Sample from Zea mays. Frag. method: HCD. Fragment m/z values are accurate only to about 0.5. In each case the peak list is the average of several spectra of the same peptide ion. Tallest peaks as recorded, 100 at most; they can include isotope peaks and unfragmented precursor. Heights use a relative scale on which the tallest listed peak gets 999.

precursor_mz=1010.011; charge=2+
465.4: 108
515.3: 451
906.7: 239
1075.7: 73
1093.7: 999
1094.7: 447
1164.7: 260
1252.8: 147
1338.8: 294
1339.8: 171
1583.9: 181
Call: NSSFGSTSSAPSLSNLPPIR (low, 60%)
Annotation: y_4-17 or a_5 at 465.4 | y_10-18 at 1075.7 | y_10 at 1093.7 | y_10+i at 1094.7 | y_11 at 1164.7 | y_13 at 1338.8 | y_13+i at 1339.8 | y_16 at 1583.9